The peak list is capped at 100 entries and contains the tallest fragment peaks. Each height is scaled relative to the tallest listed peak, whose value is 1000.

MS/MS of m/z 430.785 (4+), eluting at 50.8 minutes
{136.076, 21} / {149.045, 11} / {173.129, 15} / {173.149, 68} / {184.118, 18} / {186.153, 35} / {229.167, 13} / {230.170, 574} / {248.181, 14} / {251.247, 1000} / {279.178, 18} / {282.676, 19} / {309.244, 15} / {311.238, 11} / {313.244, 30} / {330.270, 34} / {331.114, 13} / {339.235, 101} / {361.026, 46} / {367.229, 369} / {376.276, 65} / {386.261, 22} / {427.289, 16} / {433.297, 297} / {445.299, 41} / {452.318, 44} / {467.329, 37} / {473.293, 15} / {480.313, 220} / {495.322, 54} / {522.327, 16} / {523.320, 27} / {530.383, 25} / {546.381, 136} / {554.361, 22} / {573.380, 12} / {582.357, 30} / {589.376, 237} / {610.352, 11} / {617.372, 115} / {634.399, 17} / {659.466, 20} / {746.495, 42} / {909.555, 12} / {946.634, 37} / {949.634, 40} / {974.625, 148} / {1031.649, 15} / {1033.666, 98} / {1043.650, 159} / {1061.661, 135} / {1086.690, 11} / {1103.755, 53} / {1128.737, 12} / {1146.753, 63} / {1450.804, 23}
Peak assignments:
376.276: y_1
433.297: y_2
546.381: y_3
659.466: y_4
746.495: y_5
1103.755: y_6
367.229: b_1
184.118: b_1 2+
480.313: b_2
617.372: b_3
974.625: b_4
1061.661: b_5
1043.650: b_5-H2O
522.327: b_5-H2O 2+
339.235: a_1
452.318: a_2
589.376: a_3
946.634: a_4
1033.666: a_5
427.289: internal K[+229.1629]S-H2O
445.299: internal K[+229.1629]S
467.329: internal HK[+229.1629]-CO
495.322: internal HK[+229.1629]
582.357: internal HK[+229.1629]S
230.170: intact tag
Peptide call: [+229.1629]-HIHK[+229.1629]SLIGK[+229.1629]
Reliability: confident, 99%
Modified residues: a TMT 6/10/11-plex tag on the N-terminus, a TMT 6/10/11-plex tag on K4 and a TMT 6/10/11-plex tag on K9; Elemental formula: C71[13C]12H141N18[15N]3O17; Share of listed intensity explained: 64%; Measured neutral mass: 1719.111 Da

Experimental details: The sample was sourced from Homo sapiens. Sample details: material: colon tissue (tumor and matched normal adjacent tissue); clinical group: colorectal cancer patient; extract: MHC class I immunoprecipitation (W6/32); tmt channels: normal adjacent tissue (126) and tumor (127N). The protease used was trypsin. These spectra were measured on Orbitrap Exploris 480.